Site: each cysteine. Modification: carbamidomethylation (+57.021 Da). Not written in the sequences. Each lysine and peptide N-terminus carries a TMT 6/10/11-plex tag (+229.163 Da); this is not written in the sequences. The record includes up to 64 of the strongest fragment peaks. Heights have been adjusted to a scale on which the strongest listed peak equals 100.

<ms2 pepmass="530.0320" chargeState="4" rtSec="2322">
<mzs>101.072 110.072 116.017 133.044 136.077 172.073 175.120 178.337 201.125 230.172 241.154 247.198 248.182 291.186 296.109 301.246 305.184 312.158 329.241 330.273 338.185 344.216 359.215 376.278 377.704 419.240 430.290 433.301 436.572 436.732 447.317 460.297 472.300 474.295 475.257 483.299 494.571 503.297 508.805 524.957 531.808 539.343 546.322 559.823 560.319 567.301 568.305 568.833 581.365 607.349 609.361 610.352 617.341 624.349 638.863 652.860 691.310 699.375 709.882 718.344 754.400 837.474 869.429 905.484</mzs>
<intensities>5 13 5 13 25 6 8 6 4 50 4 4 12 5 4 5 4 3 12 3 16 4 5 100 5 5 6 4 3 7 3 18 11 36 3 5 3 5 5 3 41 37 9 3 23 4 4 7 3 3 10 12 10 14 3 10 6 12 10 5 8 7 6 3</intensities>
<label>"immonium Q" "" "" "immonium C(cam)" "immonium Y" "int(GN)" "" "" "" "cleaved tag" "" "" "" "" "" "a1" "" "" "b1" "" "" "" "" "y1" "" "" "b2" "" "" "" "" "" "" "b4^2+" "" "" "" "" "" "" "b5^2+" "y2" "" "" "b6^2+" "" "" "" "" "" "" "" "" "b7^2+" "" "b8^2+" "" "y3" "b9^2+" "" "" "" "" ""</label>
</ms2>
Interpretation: VTCKN(deam)GQGNCYK
Chance of being right: 99%
Modifications: deamidation on N5 | Calculated monoisotopic mass: 2116.1014 Da | Intensity explained: 59% | Backbone bonds with an ion: 10 of 11 | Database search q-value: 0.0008 | Protein's organism: Homo sapiens | Observed mass: 2116.099 Da | Order not fixed by the main ion series: C3-K4

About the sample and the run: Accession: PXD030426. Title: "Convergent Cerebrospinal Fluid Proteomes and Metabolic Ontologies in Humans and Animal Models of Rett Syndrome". The study's record names Homo sapiens and Rattus norvegicus. Protease: trypsin. Instrument and fragmentation method: Orbitrap Fusion Lumos, HCD.